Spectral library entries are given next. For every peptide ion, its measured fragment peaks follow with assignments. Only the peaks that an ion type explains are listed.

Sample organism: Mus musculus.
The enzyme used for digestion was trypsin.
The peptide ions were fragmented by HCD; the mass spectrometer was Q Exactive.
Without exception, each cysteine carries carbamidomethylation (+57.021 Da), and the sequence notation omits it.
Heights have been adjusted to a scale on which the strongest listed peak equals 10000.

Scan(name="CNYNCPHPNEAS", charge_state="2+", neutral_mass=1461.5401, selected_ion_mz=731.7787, data=[(133.043, 5009, "a1"), (136.075, 1558, "immonium Y"), (212.103, 1341, "internal PN"), (235.118, 1363, "internal PH"), (258.053, 3102, "b2-NH3"), (275.081, 10000, "b2"), (278.114, 919, "internal NY"), (341.146, 1738, "internal PNE"), (395.152, 1884, "internal CPH"), (410.151, 1333, "a3"), (412.181, 1625, "internal PNEA"), (421.116, 1680, "b3-NH3"), (438.143, 5043, "b3"), (499.214, 707, "y5-H2O"), (517.226, 4809, "y5"), (535.161, 994, "b4-NH3"), (552.192, 1541, "b4"), (575.260, 987, "internal PHPNE"), (654.286, 1207, "y6"), (670.741, 1233, "b11-NH3²⁺"), (723.267, 1308, "precursor-NH3²⁺"), (751.337, 5369, "y7"), (911.369, 3304, "y8"), (1025.410, 4930, "y9"), (1188.466, 6077, "y10"), (1302.516, 1546, "y11")])
Estimated confidence: 99%

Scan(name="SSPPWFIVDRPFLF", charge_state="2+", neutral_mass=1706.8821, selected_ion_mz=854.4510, data=[(159.091, 4121, "immonium W"), (284.141, 3726, "internal PW"), (679.393, 4377, "y5"), (767.419, 10000, "y12²⁺"), (893.484, 8433, "y7"), (914.463, 2717, "b8"), (1006.580, 7988, "y8"), (1153.632, 6982, "y9"), (1436.775, 8374, "y11")])
Estimated confidence: 99%

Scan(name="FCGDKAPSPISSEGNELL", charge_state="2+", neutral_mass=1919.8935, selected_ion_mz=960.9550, data=[(132.101, 1536, "y1"), (172.071, 2244, "internal GN"), (183.149, 2600, "internal PI-CO"), (211.143, 1131, "internal PI"), (217.081, 981, "internal SE"), (226.082, 1130, "internal NE-H2O"), (244.092, 3130, "internal NE"), (245.184, 3594, "y2"), (280.111, 1462, "a2"), (283.104, 1660, "internal EGN-H2O"), (298.176, 1532, "internal SPI"), (301.115, 5732, "internal EGN"), (308.106, 7129, "b2"), (333.085, 1388, "internal CGD"), (357.176, 1885, "internal NEL"), (365.127, 1646, "b3"), (372.187, 1116, "internal GDKA"), (388.145, 964, "internal SEGN"), (395.231, 2208, "internal PSPI"), (414.197, 1727, "internal GNEL"), (430.153, 1117, "internal EGNE"), (480.153, 3733, "b4"), (608.247, 3931, "b5"), (651.289, 1148, "a6"), (661.276, 3674, "b6-H2O"), (679.285, 10000, "b6"), (838.863, 1379, "b16²⁺"), (845.363, 2507, "b8-H2O"), (863.370, 5210, "b8"), (1058.540, 2311, "y10"), (1073.508, 6255, "b10"), (1160.520, 3057, "b11"), (1242.612, 1722, "y12"), (1376.625, 1746, "b13"), (1377.623, 1842, "b13 isotope")])
Estimated confidence: 99%